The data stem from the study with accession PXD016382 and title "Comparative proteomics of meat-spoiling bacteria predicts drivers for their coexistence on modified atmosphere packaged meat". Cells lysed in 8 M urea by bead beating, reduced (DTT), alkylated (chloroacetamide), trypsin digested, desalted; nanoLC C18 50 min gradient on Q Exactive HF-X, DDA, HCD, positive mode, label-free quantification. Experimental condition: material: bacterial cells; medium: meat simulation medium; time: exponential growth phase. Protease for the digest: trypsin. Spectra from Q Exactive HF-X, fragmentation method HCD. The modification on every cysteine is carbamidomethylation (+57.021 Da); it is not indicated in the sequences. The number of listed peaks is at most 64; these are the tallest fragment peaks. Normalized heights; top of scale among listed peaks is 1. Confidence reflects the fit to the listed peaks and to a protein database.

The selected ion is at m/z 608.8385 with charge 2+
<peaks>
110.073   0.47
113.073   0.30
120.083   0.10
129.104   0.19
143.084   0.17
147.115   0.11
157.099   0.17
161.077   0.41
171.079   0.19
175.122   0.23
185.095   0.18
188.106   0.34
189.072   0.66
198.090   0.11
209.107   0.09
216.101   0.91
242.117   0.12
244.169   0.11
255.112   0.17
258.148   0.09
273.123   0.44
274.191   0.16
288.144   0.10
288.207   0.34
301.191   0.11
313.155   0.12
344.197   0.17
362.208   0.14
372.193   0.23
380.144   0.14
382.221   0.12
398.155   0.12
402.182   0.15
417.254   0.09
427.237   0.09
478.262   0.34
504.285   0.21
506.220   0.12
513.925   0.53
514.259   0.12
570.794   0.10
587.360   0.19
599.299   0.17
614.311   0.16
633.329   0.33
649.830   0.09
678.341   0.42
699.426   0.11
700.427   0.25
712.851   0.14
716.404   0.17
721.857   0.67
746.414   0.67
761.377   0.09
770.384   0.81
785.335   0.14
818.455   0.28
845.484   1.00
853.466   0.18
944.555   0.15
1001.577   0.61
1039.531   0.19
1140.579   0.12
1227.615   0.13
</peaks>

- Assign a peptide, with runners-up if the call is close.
  NTGVVLETEVR
Estimated probability: 99%

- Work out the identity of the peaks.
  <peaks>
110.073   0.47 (?)
113.073   0.30 (?)
120.083   0.10 (?)
129.104   0.19 (?)
143.084   0.17 (?)
147.115   0.11 (?)
157.099   0.17 (?)
161.077   0.41 (?)
171.079   0.19 (?)
175.122   0.23 (y1+)
185.095   0.18 (?)
188.106   0.34 (a2+)
189.072   0.66 (?)
198.090   0.11 (b2-H2O+)
209.107   0.09 (?)
216.101   0.91 (b2+)
242.117   0.12 (?)
244.169   0.11 (?)
255.112   0.17 (b3-H2O+)
258.148   0.09 (internal-TGV)
273.123   0.44 (b3+)
274.191   0.16 (y2+)
288.144   0.10 (?)
288.207   0.34 (?)
301.191   0.11 (?)
313.155   0.12 (?)
344.197   0.17 (a4+)
362.208   0.14 (?)
372.193   0.23 (b4+)
380.144   0.14 (?)
382.221   0.12 (?)
398.155   0.12 (?)
402.182   0.15 (?)
417.254   0.09 (?)
427.237   0.09 (?)
478.262   0.34 (?)
504.285   0.21 (y4+)
506.220   0.12 (?)
513.925   0.53 (?)
514.259   0.12 (?)
570.794   0.10 (?)
587.360   0.19 (?)
599.299   0.17 (?)
614.311   0.16 (?)
633.329   0.33 (y5+)
649.830   0.09 (?)
678.341   0.42 (?)
699.426   0.11 (?)
700.427   0.25 (?)
712.851   0.14 (?)
716.404   0.17 (?)
721.857   0.67 (?)
746.414   0.67 (y6+)
761.377   0.09 (?)
770.384   0.81 (?)
785.335   0.14 (?)
818.455   0.28 (?)
845.484   1.00 (y7+)
853.466   0.18 (?)
944.555   0.15 (y8+)
1001.577   0.61 (y9+)
1039.531   0.19 (?)
1140.579   0.12 (?)
1227.615   0.13 (?)
</peaks>
Probably mixed in: GMVPSGASTGEHEAVELR/3 at m/z 609.64, with b2+ 189.072, b3+ 288.144, y2+ 288.207, y3+ 417.254, y5+ 587.360, y6+ 716.404, y7+ 853.466, y9+ 1039.531, y10+ 1140.579, y11+ 1227.615